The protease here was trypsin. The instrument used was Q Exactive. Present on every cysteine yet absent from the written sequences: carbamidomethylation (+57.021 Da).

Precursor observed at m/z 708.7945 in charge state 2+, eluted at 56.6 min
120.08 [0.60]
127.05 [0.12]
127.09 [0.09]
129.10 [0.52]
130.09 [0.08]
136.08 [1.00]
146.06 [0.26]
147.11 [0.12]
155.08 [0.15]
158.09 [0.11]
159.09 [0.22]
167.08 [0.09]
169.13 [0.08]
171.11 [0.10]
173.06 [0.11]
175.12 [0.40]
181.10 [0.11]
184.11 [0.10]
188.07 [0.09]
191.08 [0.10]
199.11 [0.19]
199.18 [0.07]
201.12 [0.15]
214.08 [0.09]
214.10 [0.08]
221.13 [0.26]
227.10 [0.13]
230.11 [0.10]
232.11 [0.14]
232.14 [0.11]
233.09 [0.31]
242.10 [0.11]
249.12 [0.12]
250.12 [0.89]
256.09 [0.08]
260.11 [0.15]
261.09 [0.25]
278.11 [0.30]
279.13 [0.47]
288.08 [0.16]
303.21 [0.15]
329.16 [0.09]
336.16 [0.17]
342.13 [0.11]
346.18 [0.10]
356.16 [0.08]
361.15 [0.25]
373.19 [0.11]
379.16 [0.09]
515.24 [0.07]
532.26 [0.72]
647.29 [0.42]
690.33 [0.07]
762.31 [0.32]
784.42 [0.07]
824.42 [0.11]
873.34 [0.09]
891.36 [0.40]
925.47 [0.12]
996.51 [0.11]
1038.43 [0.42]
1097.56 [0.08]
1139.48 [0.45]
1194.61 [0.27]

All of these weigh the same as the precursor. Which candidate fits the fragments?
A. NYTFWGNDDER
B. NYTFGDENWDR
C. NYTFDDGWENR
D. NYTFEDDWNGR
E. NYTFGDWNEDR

The answer is D. Tally of matched b and y ions: 6 for A, 6 for B, 6 for C, 11 for D and 6 for E.

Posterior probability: 99%
Peak identities: 120.08 -> Imm-F, 136.08 -> Imm-Y, 158.09 -> y1-NH3, 159.09 -> Imm-W, 175.12 -> y1, 221.13 -> int(TF-CO), 232.14 -> y2, 249.12 -> int(TF), 250.12 -> a2, 261.09 -> b2-NH3, 278.11 -> b2, 329.16 -> y3-NH3, 346.18 -> y3, 361.15 -> b3-H2O, 379.16 -> b3, 515.24 -> y4-NH3, 532.26 -> y4, 647.29 -> y5, 762.31 -> y6, 873.34 -> y7-H2O, 891.36 -> y7, 1038.43 -> y8, 1139.48 -> y9